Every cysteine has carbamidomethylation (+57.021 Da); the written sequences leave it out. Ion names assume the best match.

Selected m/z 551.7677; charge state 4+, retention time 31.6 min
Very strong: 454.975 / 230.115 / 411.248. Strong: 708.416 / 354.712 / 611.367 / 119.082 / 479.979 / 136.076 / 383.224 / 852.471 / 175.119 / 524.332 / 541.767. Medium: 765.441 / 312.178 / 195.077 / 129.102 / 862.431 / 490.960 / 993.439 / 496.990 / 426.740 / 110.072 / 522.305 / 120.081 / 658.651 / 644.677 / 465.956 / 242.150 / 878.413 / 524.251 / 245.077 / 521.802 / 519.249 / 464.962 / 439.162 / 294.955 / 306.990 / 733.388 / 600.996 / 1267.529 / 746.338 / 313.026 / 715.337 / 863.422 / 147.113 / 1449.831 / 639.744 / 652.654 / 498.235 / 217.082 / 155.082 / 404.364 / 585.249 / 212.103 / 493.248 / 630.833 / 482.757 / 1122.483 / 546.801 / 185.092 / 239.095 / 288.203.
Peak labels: y1 at 175.119, y2 at 312.178, y3 at 411.248, y4 at 524.332, y5 at 611.367, y6 at 708.416, y6(2+) at 354.712, y7 at 765.441, y7(2+) at 383.224, y8 at 852.471, y8(2+) at 426.740, Imm-H at 110.072, Imm-Y at 136.076
Best hit: [+42.0106]-MWISKQEYDESGPSIVHR, good, 90%
Modifications: acetylation on the N-terminus; Calculated mass: 2203.0368 Da; Mass error: +2.2 ppm; Intensity explained: 39%; Observed mass: 2203.042 Da; Stretches of unproven order: M1-E10

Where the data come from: Sample source (organism): Homo sapiens. Which fragmentation method? HCD.